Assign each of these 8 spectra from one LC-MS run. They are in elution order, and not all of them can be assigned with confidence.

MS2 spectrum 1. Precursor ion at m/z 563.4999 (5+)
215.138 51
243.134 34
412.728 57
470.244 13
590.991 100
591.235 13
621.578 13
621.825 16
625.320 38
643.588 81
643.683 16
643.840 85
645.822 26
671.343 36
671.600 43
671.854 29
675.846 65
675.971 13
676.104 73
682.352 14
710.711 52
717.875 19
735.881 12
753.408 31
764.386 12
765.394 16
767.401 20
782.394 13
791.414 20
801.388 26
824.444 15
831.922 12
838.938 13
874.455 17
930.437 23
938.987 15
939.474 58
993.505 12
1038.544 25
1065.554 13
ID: IEAQNKPFDAK(me)SSVFVVDAKESYVK
ID confidence: very low
Runners-up: IEAQNKPFD(me)AKSSVFVVDAKESYVK (very low)
The peaks do not settle the modification site.
Fragment matches (best match): y5 = 625.320 | y6 = 753.408 | y7 = 824.444 | y7^2 = 412.728 | y8 = 939.474 | y8^2 = 470.244 | y9 = 1038.544 | y16^3 = 590.991 | y19^2 = 1065.554 | y19^3 = 710.711 | y21^3 = 791.414 | b2 = 243.134 | b14^2 = 765.394 | b15^2 = 838.938 | b7-NH3 = 764.386 | a2 = 215.138

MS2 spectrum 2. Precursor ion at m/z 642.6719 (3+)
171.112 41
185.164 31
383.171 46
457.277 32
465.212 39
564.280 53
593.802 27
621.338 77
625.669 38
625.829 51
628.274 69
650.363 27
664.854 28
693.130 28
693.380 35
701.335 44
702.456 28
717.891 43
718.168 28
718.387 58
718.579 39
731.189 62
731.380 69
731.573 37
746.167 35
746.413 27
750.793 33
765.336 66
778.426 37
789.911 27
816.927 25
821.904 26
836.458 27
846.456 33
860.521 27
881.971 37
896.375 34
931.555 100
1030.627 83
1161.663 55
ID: VAIYK(me)LTGAVMHYGNM(ox)K
ID confidence: high
PTMs: methylation on K5 and oxidation on M16
Error: +1.8 ppm
Fragment matches: y4 = 465.212 | y5 = 628.274 | y6 = 765.336 | y6^2 = 383.171 | y7 = 896.375 | y14^2 = 821.904 | b2 = 171.112 | b6 = 702.456 | b8 = 860.521 | b9 = 931.555 | b10 = 1030.627 | b11 = 1161.663 | b15^2 = 816.927 | y5-CH4SO = 564.280 | y6-CH4SO = 701.335 | y14-CH4SO^2 = 789.911 | b9-H2O^2 = 457.277 | prec-CH4SO^3 = 621.338

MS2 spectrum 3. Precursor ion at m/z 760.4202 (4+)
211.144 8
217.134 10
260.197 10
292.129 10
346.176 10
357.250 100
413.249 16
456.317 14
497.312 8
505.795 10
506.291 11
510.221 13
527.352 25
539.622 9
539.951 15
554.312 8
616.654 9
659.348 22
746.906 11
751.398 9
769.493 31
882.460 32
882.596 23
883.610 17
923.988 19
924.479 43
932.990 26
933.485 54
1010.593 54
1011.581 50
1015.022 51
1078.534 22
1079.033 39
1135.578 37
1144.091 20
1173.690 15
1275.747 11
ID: KLRPGSGGEKPPDEAPFTYQLK(gg)AVPLK as its M+1 isotope
ID confidence: high
PTMs: a diglycine remnant of ubiquitin on K22
Fragment matches: y2 = 260.197 | y3 = 357.250 | y4 = 456.317 | y5 = 527.352 | y6 = 769.493 | y9 = 1173.690 | b10 = 1010.593 | b10^2 = 505.795 | b11^2 = 554.312 | b16^3 = 539.622 | b17^2 = 882.460 | b18^2 = 932.990 | b20^2 = 1078.534 | y8-NH3^2 = 497.312 | b15-H2O^2 = 751.398 | b18-H2O^2 = 923.988 | b18-NH3^2 = 924.479 | PL internal = 211.144 | YQ internal = 292.129 | PFT internal = 346.176 | K(gg)AV internal = 413.249 | PPDEA internal = 510.221 | b18^2+i = 933.485 | b20^2+i = 1079.033

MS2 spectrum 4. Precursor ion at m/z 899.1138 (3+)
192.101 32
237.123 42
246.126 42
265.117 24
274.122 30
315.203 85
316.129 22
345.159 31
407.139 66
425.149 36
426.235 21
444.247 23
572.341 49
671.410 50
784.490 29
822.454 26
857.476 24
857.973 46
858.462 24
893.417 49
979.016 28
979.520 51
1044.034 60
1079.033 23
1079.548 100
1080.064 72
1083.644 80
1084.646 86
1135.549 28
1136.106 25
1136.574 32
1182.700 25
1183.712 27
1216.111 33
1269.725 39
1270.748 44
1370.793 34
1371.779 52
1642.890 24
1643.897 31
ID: YTC(cam)LAENEAGSQ(deam)TSVGELIVKEPAK
ID confidence: moderate
Runners-up: YTC(cam)LAEN(deam)EAGSQTSVGELIVKEPAK (very low)
The peaks do not settle the modification site.
Fragment matches (best match): y3 = 315.203 | y4 = 444.247 | y5 = 572.341 | y6 = 671.410 | y7 = 784.490 | y10 = 1083.644 | y11 = 1182.700 | y12 = 1269.725 | y13 = 1370.793 | y16 = 1643.897 | y16^2 = 822.454 | y17^2 = 857.973 | y19^2 = 979.520 | y20^2 = 1044.034 | y21^2 = 1079.548 | y22^2 = 1136.106 | y23^2 = 1216.111 | b2 = 265.117 | b3 = 425.149 | y4-H2O = 426.235 | b3-H2O = 407.139 | a2 = 237.123 | prec-NH3^3 = 893.417 | C(cam)L-CO internal = 246.126 | C(cam)L internal = 274.122 | C(cam)LA internal = 345.159 | y10+i = 1084.646 | y11+i = 1183.712

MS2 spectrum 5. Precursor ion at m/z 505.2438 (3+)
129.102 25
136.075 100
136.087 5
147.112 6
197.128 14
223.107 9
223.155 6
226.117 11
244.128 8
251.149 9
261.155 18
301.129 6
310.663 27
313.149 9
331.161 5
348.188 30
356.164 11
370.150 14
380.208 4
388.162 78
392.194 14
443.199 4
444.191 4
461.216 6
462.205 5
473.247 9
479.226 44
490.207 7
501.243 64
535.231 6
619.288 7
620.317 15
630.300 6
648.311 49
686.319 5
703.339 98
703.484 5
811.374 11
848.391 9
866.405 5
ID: SYHIFYQ(-nh3)IMSNK
ID confidence: moderate
Fragment matches: y1 = 147.112 | y2 = 261.155 | y3 = 348.188 | y4 = 479.226 | y6 = 703.339 | y7 = 866.405 | b3 = 388.162 | b4 = 501.243 | b5 = 648.311 | b6 = 811.374 | y1-H2O = 129.102 | y2-NH3 = 244.128 | y3-NH3 = 331.161 | y4-H2O = 461.216 | y4-NH3 = 462.205 | y6-NH3 = 686.319 | y7-H2O = 848.391 | b3-H2O = 370.150 | b5-H2O = 630.300 | a2 = 223.107 | a4 = 473.247 | a5 = 620.317 | HI-CO internal = 223.155 | HI internal = 251.149 | YH internal = 301.129 | Q(-nh3)IM internal = 356.164 | imm(Y) = 136.075

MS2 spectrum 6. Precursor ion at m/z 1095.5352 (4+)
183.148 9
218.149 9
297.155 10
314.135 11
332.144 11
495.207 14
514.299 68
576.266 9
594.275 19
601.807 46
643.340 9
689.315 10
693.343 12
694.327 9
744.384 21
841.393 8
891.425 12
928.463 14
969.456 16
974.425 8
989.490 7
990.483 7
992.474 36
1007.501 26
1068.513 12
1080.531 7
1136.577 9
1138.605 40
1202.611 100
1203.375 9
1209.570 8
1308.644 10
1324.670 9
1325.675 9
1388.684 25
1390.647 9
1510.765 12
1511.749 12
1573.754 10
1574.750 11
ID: TTEYVVSNLKPGVNYYFQVSAVNC(cam)AGQGEPITM(ox)TEPAQAK as its M+1 isotope
ID confidence: high
PTMs: carbamidomethylation on C24 and oxidation on M33
Fragment matches: y2 = 218.149 | y5 = 514.299 | y6 = 643.340 | y7 = 744.384 | y8 = 891.425 | y9 = 992.474 | y11 = 1202.611 | y11^2 = 601.807 | y13 = 1388.684 | y15 = 1573.754 | b3 = 332.144 | b4 = 495.207 | b5 = 594.275 | b6 = 693.343 | b9 = 1007.501 | y11-CH4SO = 1138.605 | y13-CH4SO = 1324.670 | b3-H2O = 314.135 | b5-H2O = 576.266 | b9-H2O = 989.490 | b9-NH3 = 990.483 | b20-H2O^2 = 1136.577 | PAQ internal = 297.155 | PITM(ox)TE internal = 689.315 | y13-CH4SO+i = 1325.675 | y15+i = 1574.750

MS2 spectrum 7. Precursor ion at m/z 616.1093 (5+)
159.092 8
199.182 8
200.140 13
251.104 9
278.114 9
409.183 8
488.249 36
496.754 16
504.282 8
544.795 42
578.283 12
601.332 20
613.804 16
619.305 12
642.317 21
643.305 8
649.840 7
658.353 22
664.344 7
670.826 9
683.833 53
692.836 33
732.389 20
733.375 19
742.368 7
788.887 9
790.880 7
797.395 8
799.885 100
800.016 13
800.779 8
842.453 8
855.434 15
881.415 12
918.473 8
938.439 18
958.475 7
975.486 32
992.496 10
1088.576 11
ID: AEAHFSLVHYAGTVDYNIIGWLDK(gg)N(deam)K
ID confidence: high
PTMs: a diglycine remnant of ubiquitin on K24 and deamidation on N25
Error: +0.4 ppm
Fragment matches: y3 = 504.282 | y4 = 619.305 | y5 = 732.389 | y6 = 918.473 | y7 = 975.486 | y7^2 = 488.249 | y8 = 1088.576 | y8^2 = 544.795 | y9^2 = 601.332 | y10^2 = 658.353 | y12^2 = 797.395 | b4 = 409.183 | b8 = 855.434 | b9 = 992.496 | b9^2 = 496.754 | b10^2 = 578.283 | b11^2 = 613.804 | b12^2 = 642.317 | b13^2 = 692.836 | b14^2 = 742.368 | b15^2 = 799.885 | b16^2 = 881.415 | b17^2 = 938.439 | y7-NH3 = 958.475 | y10-NH3^2 = 649.840 | y12-NH3^2 = 788.887 | b13-H2O^2 = 683.833 | b14-H2O^2 = 733.375 | b15-H2O^2 = 790.880 | YN internal = 278.114 | imm(W) = 159.092

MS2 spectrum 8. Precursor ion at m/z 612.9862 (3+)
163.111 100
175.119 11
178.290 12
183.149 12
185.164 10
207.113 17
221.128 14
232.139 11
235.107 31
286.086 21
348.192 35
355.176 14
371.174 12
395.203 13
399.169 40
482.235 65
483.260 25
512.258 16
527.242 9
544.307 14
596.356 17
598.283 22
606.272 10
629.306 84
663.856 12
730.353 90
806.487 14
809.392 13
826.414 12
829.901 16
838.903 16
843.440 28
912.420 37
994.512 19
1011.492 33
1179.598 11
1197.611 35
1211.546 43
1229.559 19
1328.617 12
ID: (fo)-C(cam)PLLKPWALTFSYGR
ID confidence: high
PTMs: formylation on the N-terminus and carbamidomethylation on C1
Error: -1.4 ppm
Fragment matches: y1 = 175.119 | y2 = 232.139 | y3 = 395.203 | y4 = 482.235 | y5 = 629.306 | y6 = 730.353 | y7 = 843.440 | y10 = 1197.611 | b2 = 286.086 | b3 = 399.169 | b4 = 512.258 | b8 = 994.512 | y7-NH3 = 826.414 | y10-H2O = 1179.598 | a3 = 371.174 | FS-CO internal = 207.113 | FS internal = 235.107 | PWA internal = 355.176

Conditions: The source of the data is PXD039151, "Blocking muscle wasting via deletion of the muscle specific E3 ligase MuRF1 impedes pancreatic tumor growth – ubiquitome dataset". Species sampled: Mus musculus. Sample conditions: material: tibialis anterior muscle (pooled); extract: diGly (K-ε-GG) ubiquitin remnant peptide enrichment. The proteins had been digested by trypsin. Instrument: Orbitrap Fusion Lumos; fragmentation: HCD.